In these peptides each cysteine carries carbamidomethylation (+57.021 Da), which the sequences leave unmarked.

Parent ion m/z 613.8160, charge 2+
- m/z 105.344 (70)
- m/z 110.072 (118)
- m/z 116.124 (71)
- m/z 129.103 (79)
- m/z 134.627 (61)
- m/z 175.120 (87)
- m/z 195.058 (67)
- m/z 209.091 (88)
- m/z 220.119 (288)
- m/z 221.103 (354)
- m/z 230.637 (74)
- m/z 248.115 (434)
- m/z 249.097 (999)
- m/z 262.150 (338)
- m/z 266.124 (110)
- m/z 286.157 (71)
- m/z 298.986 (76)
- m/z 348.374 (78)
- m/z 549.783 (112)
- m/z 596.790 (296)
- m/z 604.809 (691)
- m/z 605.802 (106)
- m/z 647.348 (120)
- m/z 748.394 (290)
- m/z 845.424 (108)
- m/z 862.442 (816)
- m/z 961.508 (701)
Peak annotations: {"110.072": "H immonium", "175.120": "y(1)", "248.115": "b(2)-H2O", "249.097": "b(2)-NH3", "262.150": "y(2)", "266.124": "b(2)", "549.783": "y(9)(2+)", "604.809": "parent-H2O(2+)", "647.348": "y(5)", "748.394": "y(6)", "845.424": "y(7)-NH3", "862.442": "y(7)", "961.508": "y(8)"}
Suggested sequence: QHVNTKQESR (confidence 0.99)
Modifications: none
Calculated mass: 1225.6163 Da
Mass error: +0.9 ppm
Explained intensity: 73%
From protein: Integrin alpha-6 (ITGA6, P23229)
Position in protein: 139-148
Species: Homo sapiens
Order not fixed by the main ion series: K6-E8

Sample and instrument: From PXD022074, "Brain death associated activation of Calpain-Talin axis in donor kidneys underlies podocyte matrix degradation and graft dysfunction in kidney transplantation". Species: Homo sapiens. The digest was prepared with trypsin. The measurements were made on Q Exactive HF.